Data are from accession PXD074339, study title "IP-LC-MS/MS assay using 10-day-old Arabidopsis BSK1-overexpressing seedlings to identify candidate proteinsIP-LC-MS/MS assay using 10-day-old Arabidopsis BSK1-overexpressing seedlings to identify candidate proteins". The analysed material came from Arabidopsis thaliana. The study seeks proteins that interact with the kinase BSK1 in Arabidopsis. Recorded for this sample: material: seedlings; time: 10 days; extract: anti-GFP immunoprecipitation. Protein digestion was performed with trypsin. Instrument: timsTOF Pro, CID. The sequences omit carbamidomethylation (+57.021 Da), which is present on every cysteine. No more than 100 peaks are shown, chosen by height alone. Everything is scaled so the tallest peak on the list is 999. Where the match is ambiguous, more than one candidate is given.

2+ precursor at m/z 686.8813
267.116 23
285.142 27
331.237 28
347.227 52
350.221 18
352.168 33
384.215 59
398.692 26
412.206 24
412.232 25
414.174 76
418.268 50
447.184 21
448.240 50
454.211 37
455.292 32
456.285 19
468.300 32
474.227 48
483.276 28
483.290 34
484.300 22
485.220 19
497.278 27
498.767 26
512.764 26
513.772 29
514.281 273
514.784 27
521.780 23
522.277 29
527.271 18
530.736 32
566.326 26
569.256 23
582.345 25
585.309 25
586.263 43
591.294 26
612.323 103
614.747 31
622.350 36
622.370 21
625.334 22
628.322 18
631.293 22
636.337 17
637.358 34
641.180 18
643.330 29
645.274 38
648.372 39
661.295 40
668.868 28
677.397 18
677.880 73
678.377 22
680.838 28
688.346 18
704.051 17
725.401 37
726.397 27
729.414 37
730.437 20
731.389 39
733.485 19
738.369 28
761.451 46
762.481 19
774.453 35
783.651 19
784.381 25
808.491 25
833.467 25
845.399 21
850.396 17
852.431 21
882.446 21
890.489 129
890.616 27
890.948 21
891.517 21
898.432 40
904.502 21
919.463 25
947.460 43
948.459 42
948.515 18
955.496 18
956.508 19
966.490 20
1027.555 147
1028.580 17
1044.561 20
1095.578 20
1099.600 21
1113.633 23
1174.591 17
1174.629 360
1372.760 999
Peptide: VVFHEITESAIK [0.99]
PTMs: none; Molecular formula: C63H101N15O19; Intensity explained: 52%; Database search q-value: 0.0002; Precursor neutral mass: 1371.748 Da; Order not shown by the fragments: T7-E8, A10-K12
Fragment ions: 331.237 [y3] | 418.268 [y4] | 483.276 [b4] | 512.764 [b9-18(2+)] | 514.281 [y9(2+)] | 514.784 [y9(2+) isotope] | 612.323 [b5] | 637.358 [y11(2+)] | 648.372 [y6] | 677.880 [precursor-18(2+)] | 678.377 [precursor-18(2+) isotope] | 725.401 [b6] | 761.451 [y7] | 890.489 [y8] | 955.496 [b8] | 1027.555 [y9] | 1095.578 [b10-18] | 1174.629 [y10] | 1372.760 [precursor]